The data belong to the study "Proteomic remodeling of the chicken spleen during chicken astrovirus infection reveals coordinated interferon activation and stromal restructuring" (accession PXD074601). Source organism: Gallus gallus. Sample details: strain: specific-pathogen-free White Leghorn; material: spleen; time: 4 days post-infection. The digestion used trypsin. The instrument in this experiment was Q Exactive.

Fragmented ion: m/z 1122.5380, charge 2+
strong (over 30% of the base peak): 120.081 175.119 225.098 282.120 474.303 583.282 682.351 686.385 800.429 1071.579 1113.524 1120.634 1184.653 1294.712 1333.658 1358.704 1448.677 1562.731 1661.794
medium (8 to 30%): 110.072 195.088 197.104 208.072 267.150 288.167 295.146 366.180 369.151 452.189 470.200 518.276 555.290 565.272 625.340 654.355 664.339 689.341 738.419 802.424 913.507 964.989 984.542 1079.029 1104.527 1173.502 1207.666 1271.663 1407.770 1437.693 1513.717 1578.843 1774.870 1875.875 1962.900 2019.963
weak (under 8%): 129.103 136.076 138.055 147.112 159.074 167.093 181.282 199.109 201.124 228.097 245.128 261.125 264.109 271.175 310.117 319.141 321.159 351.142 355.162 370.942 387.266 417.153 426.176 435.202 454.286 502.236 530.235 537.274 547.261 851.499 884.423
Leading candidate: SHGSTLVNDC[Methylthio]ISALNPDSVIR
Match confidence: very high, 99%
PTMs: methylthio (MMTS) blocking on C10 | Monoisotopic mass: 2243.0675 Da | Mass error: -2.7 ppm | Cleavages seen: 18 of 20
Interpreted peaks: y14 = 1562.731, b2 = 225.098, y15 = 1661.794, y10 = 1071.579, y6 = 686.385, b7 = 682.351, y4 = 474.303, b6 = 583.282, y11 = 1184.653, precursor-18^2 = 1113.524, y12 = 1333.658, y7 = 800.429, b3 = 282.120, y1 = 175.119, y13 = 1448.677, y19 = 2019.963, b6-18 = 565.272, b5-18 = 452.189, y9 = 984.542, y16 = 1774.870, b4 = 369.151, b5 = 470.200, y8 = 913.507, a6 = 555.290, y20^2 = 1079.029, H immonium = 110.072, b11 = 1173.502, a2 = 197.104, a7 = 654.355, int(HG) = 195.088, b7-18 = 664.339, b4-18 = 351.142, int(HG-28) = 167.093, b3-18 = 264.109, y3 = 387.266, y2-17 = 271.175, int(IS) = 201.124